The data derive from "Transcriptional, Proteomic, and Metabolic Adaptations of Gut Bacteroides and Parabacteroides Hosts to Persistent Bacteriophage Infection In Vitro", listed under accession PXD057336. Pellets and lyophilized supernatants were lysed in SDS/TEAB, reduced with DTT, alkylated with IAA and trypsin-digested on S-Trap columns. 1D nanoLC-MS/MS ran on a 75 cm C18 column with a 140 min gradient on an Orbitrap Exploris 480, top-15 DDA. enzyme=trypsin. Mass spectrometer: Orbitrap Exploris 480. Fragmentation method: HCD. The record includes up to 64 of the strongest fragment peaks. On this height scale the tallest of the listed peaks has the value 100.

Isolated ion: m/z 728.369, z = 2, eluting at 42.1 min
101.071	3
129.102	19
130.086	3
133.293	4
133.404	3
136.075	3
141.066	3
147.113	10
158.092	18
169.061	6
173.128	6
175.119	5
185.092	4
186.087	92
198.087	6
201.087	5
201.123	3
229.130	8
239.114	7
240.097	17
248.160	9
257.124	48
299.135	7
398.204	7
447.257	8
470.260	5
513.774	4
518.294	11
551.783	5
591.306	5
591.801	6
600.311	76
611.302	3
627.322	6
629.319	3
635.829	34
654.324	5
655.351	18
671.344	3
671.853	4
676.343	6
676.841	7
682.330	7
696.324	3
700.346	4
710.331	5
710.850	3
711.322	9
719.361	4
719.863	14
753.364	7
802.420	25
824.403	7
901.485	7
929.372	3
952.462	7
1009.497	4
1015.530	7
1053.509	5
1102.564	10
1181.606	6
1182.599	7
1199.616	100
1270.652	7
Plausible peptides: {"NAAPSNVFHAAQTK": 0.99}
Mods: none | Elemental formula: C63H98N20O20 | Explained intensity: 83% | Neutral mass: 1454.723 Da
Labelled peaks:
101.071	3 "imm(Q)"
129.102	19 "y1-H2O"
130.086	3 "y1-NH3"
133.293	4 "unassigned"
133.404	3 "unassigned"
136.075	3 "unassigned"
141.066	3 "unassigned"
147.113	10 "y1"
158.092	18 "a2"
169.061	6 "b2-NH3"
173.128	6 "unassigned"
175.119	5 "unassigned"
185.092	4 "int PS"
186.087	92 "b2"
198.087	6 "unassigned"
201.087	5 "unassigned"
201.123	3 "unassigned"
229.130	8 "a3"
239.114	7 "b3-H2O"
240.097	17 "b3-NH3"
248.160	9 "y2"
257.124	48 "b3"
299.135	7 "int PSN"
398.204	7 "int PSNV"
447.257	8 "y4"
470.260	5 "unassigned"
513.774	4 "unassigned"
518.294	11 "y5"
551.783	5 "y10^2+"
591.306	5 "y11-H2O^2+"
591.801	6 "y11-NH3^2+"
600.311	76 "y11^2+"
611.302	3 "unassigned"
627.322	6 "y12-NH3^2+"
629.319	3 "unassigned"
635.829	34 "y12^2+"
654.324	5 "b7"
655.351	18 "y6"
671.344	3 "y13^2+"
671.853	4 "unassigned"
676.343	6 "unassigned"
676.841	7 "unassigned"
682.330	7 "int PSNVFH"
696.324	3 "unassigned"
700.346	4 "unassigned"
710.331	5 "unassigned"
710.850	3 "unassigned"
711.322	9 "unassigned"
719.361	4 "precursor-H2O^2+"
719.863	14 "precursor-NH3^2+"
753.364	7 "unassigned"
802.420	25 "y7"
824.403	7 "unassigned"
901.485	7 "y8"
929.372	3 "unassigned"
952.462	7 "unassigned"
1009.497	4 "unassigned"
1015.530	7 "y9"
1053.509	5 "unassigned"
1102.564	10 "y10"
1181.606	6 "y11-H2O"
1182.599	7 "y11-NH3"
1199.616	100 "y11"
1270.652	7 "y12"